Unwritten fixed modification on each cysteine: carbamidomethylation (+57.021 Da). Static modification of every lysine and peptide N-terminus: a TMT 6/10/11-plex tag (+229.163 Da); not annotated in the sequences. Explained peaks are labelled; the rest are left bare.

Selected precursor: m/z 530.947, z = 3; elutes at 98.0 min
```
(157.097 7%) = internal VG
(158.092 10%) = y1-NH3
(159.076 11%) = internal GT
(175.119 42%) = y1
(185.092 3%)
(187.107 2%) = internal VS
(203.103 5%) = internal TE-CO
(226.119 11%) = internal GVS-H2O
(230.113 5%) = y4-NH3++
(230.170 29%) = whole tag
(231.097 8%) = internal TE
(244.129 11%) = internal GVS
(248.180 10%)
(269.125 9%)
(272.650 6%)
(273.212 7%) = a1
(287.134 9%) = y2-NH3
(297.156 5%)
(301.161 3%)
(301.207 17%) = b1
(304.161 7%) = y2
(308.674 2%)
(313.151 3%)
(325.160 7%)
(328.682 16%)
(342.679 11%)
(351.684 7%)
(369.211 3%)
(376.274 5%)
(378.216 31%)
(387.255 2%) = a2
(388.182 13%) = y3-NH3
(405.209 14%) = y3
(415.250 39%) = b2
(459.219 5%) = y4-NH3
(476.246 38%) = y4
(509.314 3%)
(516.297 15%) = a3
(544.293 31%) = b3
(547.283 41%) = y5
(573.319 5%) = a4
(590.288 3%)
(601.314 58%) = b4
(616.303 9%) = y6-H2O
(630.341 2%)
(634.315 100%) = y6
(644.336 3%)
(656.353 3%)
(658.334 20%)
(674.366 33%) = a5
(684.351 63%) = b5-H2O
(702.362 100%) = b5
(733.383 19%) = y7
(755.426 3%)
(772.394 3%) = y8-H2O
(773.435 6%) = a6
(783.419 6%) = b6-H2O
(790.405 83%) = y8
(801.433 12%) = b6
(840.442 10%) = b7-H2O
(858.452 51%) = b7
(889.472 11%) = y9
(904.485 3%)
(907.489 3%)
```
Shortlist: {"ANEGTVGVSAATER": "confident, 99%"}
Modifications: only the fixed ones | Calculated mass: 1589.8212 Da | Explained intensity: 85% | Precursor neutral mass: 1589.819 Da | Residues whose order the peaks leave open: none

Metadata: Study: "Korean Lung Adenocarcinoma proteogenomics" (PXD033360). Sampled organism(s): Homo sapiens. Experimental condition: material: lung tissue; clinical group: never-smoker lung adenocarcinoma without EGFR or ALK alteration; extract: tryptic peptides, high-pH reversed-phase fraction, global proteome; fraction: 13. The proteins had been digested by trypsin. The peptide ions were fragmented by HCD; the mass spectrometer was Q Exactive.